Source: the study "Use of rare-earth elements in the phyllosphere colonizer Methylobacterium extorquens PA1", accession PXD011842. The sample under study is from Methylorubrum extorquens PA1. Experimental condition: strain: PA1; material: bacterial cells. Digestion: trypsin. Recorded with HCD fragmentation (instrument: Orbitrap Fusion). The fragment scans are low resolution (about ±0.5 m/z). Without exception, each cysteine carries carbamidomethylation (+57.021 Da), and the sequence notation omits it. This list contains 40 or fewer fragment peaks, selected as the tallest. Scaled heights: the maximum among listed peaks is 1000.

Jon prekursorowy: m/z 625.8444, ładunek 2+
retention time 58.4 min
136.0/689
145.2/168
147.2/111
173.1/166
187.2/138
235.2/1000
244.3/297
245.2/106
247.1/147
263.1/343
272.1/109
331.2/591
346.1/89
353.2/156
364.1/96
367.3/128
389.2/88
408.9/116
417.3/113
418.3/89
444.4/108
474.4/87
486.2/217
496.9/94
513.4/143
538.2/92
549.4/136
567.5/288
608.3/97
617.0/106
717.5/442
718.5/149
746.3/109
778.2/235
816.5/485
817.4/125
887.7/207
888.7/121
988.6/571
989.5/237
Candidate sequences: {"VYTAVCILSPK": "99%"}
Modified residues: only the fixed ones
Formula: C57H95N13O16S
Cleavages seen: 8 of 10
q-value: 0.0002
Observed mass: 1249.674 Da
Residues whose order the peaks leave open: V1-Y2, C6-I7
Peak annotations: 147.2 y1; 244.3 y2; 331.2 y3; 444.4 y4; 717.5 y6; 816.5 y7; 408.9 y7^2; 887.7 y8; 988.6 y9; 263.1 b2; 364.1 b3; 346.1 b3-H2O; 417.3 b4-H2O; 235.2 a2; 617.0 precursor-H2O^2; 136.0 immonium Y; 718.5 y6 13C; 817.4 y7 13C; 888.7 y8 13C